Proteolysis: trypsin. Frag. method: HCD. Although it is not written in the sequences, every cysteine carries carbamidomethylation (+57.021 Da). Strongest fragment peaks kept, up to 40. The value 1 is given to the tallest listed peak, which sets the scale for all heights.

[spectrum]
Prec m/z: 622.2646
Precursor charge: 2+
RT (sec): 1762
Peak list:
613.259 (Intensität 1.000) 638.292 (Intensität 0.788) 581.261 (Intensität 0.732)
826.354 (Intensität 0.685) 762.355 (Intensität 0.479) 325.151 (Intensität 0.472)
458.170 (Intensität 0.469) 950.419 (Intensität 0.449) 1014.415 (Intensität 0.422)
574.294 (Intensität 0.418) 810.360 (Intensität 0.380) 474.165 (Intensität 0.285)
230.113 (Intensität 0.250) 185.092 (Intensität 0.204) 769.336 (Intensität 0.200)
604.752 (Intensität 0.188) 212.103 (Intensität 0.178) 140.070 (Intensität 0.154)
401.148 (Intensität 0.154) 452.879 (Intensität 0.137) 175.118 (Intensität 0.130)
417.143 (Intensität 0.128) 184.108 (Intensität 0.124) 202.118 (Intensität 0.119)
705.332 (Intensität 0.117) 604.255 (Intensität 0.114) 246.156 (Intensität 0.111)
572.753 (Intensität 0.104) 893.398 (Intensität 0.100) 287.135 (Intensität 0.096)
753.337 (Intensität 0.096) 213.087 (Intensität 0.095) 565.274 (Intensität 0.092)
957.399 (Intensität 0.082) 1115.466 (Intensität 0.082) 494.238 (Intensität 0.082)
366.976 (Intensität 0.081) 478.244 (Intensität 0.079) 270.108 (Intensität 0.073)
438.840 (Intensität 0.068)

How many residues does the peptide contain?
The peptide is 12 residues long.

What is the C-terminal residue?
The residue is arginine (R).

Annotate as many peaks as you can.
| m/z | ion |
|---|---|
| 175.118 | y1 |
| 202.118 | a2 |
| 212.103 | b2-H2O |
| 213.087 | b2-NH3 |
| 230.113 | b2 |
| 246.156 | y2 |
| 270.108 | b3-NH3 |
| 287.135 | b3 |
| 401.148 | b4-NH3 |
| 458.170 | b5-NH3 |
| 494.238 | y4 |
| 574.294 | y6-CH4SO |
| 613.259 | parent-H2O++ |
| 638.292 | y6 |
| 705.332 | y7-CH4SO |
| 762.355 | y8-CH4SO |
| 769.336 | y7 |
| 826.354 | y8 |
| 893.398 | y9-CH4SO |
| 950.419 | y10-CH4SO |
| 957.399 | y9 |
| 1014.415 | y10 |
| 1115.466 | y11 |

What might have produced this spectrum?
QTGMGMGSTM(+15.99)AR (0.98)

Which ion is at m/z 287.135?
Identity of m/z 287.135: b3 - the first 3 residues (QTG), charge 1+.

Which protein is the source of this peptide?
Solute carrier family 22 member 6 (SLC22A6, Q4U2R8), residues 455 to 466.

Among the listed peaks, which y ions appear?
y1, y2, y4, y6, y7, y8, y9, y10 and y11.